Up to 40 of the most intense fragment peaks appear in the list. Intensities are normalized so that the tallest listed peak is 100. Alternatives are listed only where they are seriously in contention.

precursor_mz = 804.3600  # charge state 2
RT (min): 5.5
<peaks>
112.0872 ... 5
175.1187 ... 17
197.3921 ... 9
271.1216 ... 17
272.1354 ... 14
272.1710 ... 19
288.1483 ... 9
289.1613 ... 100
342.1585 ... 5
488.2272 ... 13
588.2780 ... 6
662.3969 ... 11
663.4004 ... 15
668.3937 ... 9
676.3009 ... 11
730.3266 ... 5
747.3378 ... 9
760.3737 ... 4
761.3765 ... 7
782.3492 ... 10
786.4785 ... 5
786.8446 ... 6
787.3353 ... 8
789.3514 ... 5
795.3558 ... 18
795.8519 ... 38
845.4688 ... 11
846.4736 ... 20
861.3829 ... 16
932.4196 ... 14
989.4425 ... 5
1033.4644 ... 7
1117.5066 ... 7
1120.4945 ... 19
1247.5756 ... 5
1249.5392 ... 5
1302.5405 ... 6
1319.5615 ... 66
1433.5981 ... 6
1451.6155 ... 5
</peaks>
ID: MRAESTANAGQSDNR
Certainty: 99%
Mods: none; Theoretical neutral mass: 1606.7118 Da; Precursor mass error: -3.9 ppm; Bond coverage: 12 of 14; Protein: Ankyrin repeat domain-containing protein 17 (ANKRD17, O75179); Measured neutral mass: 1606.705 Da
Assigned peaks: Imm-R-NH3 = 112.0872, y1 = 175.1187, b2-NH3 = 271.1216, y2-NH3 = 272.1354, b2 = 288.1483, y2 = 289.1613, b3-NH3 = 342.1585, b4 = 488.2272, b6 = 676.3009, b7 = 747.3378, precursor-H2O++ = 795.3558, precursor-NH3++ = 795.8519, b8 = 861.3829, b9 = 932.4196, b10 = 989.4425, y10 = 1033.4644, b11 = 1117.5066, y11 = 1120.4945, y12 = 1249.5392, b13-NH3 = 1302.5405, b13 = 1319.5615, b14 = 1433.5981

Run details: Organism of origin: Homo sapiens. Experimental condition: strain: HEK293; material: cells; extract: total proteome; method: SILAC labelling; fraction: 07. Digestion enzyme: trypsin. Fragmentation method: HCD.